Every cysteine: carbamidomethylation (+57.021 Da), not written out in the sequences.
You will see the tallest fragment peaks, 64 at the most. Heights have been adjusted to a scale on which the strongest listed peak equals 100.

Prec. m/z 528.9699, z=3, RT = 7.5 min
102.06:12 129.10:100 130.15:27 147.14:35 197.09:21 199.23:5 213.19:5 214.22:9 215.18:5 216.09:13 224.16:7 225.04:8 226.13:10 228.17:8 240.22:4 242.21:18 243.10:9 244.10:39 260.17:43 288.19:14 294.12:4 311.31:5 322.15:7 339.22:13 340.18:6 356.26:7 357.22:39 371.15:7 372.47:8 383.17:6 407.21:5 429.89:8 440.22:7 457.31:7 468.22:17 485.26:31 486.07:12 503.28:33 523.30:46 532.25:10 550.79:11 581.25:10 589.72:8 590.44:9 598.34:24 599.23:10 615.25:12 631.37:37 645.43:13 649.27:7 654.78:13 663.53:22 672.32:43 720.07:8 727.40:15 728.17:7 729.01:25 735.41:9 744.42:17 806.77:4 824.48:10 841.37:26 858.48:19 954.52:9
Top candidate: KINEIENLKNELK
Chance of being right: 0.99
Alternatives: nothing close
Monoisotopic mass: 1583.8883 Da; Precursor error: -0.3 ppm; Bond coverage: 11 of 12; Measured neutral mass: 1583.888 Da; Residues whose order the peaks leave open: N10-E11
Annotated peaks:
m/z 129.10: y(1)-H2O
m/z 147.14: y(1)
m/z 214.22: a(2)
m/z 224.16: b(2)-H2O
m/z 242.21: b(2)
m/z 260.17: y(2)
m/z 339.22: b(3)-NH3
m/z 356.26: b(3)
m/z 371.15: y(3)-H2O
m/z 429.89: y(7)++
m/z 457.31: a(4)
m/z 468.22: b(4)-NH3
m/z 485.26: b(4)
m/z 486.07: b(4) isotope
m/z 503.28: y(4)
m/z 523.30: p-H2O+++
m/z 550.79: y(9)++
m/z 581.25: b(5)-NH3
m/z 598.34: b(5)
m/z 599.23: b(5) isotope
m/z 615.25: y(10)++
m/z 631.37: y(5)
m/z 663.53: b(11)++ or y(11)-H2O++
m/z 672.32: y(11)++
m/z 720.07: b(12)++ or y(12)-H2O++
m/z 727.40: b(6)
m/z 729.01: y(12)++
m/z 744.42: y(6)
m/z 841.37: b(7)
m/z 858.48: y(7)
m/z 954.52: b(8)

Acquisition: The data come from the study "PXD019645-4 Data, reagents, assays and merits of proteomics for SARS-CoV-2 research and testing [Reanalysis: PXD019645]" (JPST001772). Cleavage enzyme: trypsin. The instrument in this experiment was Orbitrap Fusion Lumos. Low-resolution MS/MS; allow 0.5 m/z on fragment masses.